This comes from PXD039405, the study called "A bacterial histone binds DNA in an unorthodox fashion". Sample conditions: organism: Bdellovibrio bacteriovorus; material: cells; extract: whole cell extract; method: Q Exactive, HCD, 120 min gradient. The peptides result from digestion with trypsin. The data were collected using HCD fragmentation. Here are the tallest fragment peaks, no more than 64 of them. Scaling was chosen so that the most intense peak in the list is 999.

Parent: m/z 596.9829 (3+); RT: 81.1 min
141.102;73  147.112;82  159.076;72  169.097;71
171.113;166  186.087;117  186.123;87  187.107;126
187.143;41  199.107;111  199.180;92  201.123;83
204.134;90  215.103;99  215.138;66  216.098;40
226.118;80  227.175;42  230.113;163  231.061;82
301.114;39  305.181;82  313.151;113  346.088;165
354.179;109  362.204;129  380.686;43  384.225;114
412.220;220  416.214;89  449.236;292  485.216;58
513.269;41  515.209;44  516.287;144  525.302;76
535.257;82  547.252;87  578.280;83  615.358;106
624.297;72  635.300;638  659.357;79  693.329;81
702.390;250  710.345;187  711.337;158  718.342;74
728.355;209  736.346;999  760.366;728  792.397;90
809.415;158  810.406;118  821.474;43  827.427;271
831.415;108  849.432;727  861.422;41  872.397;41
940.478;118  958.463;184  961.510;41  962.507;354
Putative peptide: VSQTPTNVLITGESGTGK, 0.99
PTMs: none
Chemical formula: C75H129N21O29
Mass error: +0.2 ppm
Explained intensity: 66%
Cleavages seen: 14 of 17
Stretches of unproven order: V1-S2, Q3-T4, T6-N7
Annotation:
147.112 y1
204.134 y2
305.181 y3
362.204 y4
449.236 y5
578.280 y6
635.300 y7
736.346 y8
849.432 y9
962.507 y10
187.107 b2
416.214 b4
513.269 b5
728.355 b7
827.427 b8
186.123 y2-18
718.342 y8-18
831.415 y9-18
169.097 b2-18
710.345 b7-18
711.337 b7-17
809.415 b8-18
810.406 b8-17
159.076 int TG
171.113 int TP-28
187.143 int IT-28
199.107 int TP
199.180 int LI-28
215.138 int IT
216.098 int SQ
227.175 int LI
230.113 int QT
313.151 int PTN
412.220 int PTNV
525.302 int PTNVL
Likely also present: VDGQFVANPTPQQMEK, charge 3, m/z 596.96; its peaks: b2 215.103, y4 535.257, b5 547.252, y6 760.366, y8 958.463